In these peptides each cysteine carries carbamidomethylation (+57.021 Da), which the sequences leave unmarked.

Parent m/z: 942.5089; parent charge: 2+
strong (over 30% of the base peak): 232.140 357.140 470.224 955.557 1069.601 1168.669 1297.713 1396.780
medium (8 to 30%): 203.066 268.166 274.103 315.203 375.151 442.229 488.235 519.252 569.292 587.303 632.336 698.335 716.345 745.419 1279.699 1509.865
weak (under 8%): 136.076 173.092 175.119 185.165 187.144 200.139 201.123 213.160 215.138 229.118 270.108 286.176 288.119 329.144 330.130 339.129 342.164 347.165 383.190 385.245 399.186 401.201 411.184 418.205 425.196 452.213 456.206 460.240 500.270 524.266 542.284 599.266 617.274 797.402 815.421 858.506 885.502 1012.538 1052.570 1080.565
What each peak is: y1 +R = 175.119, y2 +G = 232.140, y3 +D = 347.165, y4 +A = 418.205, y5 +T = 519.252, y6 +L = 632.336, y7 +I = 745.419, y8 +L = 858.506, y9 +P = 955.557, y10 +N = 1069.601, y11 +V = 1168.669, y12 +E = 1297.713, y13 +V = 1396.780, y14 +L = 1509.865, b2 +SD = 203.066, b3 +A = 274.103, b4 +T = 375.151, b5 +L = 488.235, b6 +V = 587.303, b7 +E = 716.345, b8 +V = 815.421, y10-NH3 = 1052.570, y12-H2O = 1279.699, b4-H2O = 357.140, b5-H2O = 470.224, b6-H2O = 569.292, b7-H2O = 698.335, b8-H2O = 797.402, a5 = 460.240, int. AT = 173.092, int. LV-CO = 185.165, int. TL-CO = 187.144, int. VE-CO = 201.123, int. LV = 213.160, int. TL = 215.138, int. VE = 229.118, int. ATL-H2O = 268.166, int. DAT-H2O = 270.108, int. ATL = 286.176, int. DAT = 288.119, int. ATLV = 385.245, int. DATL = 401.201, int. VEVN = 442.229
Likeliest peptide: SDATLVEVNPLILTADGR 99%
Precursor error: +1.7 ppm
Bond coverage: 16 of 17
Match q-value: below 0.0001
Protein: Succinate--CoA ligase [ADP-forming] subunit beta (sucC, Q0RRK0)
Protein positions: 200-217
Taxon: Frankia alni
Precursor neutral mass: 1883.003 Da
Residues whose order the peaks leave open: S1-D2

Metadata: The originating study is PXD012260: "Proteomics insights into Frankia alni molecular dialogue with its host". The sample was taken from Frankia alni ACN14a. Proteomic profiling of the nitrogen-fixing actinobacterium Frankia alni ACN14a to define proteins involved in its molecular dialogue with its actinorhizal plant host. Sample conditions: strain: ACN14a. Proteolysis: trypsin. Measurements were performed with Q Exactive as the instrument.